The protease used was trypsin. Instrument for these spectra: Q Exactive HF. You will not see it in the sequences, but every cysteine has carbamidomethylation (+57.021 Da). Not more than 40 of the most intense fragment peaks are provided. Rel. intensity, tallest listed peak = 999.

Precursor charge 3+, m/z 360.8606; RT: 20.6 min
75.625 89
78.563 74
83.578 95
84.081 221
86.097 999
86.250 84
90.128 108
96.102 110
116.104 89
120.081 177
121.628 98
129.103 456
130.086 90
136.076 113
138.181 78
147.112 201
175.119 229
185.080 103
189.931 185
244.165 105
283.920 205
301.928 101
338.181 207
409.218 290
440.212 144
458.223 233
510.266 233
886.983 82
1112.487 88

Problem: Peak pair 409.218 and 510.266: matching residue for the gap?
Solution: Observed 101.048, residue mass 101.048, matched to threonine (T).

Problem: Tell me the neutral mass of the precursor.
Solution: The expression (m/z − 1.00728) × 3 evaluates to 1079.560 Da.

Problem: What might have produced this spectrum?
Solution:
1. DDKVITAYR [99%]

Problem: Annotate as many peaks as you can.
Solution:
84.081,imm K-NH3
86.097,imm L/I
136.076,imm Y
175.119,y1
338.181,y2
409.218,y3
440.212,b4-H2O
458.223,b4
510.266,y4

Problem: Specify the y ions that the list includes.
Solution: y1, y2, y3 and y4.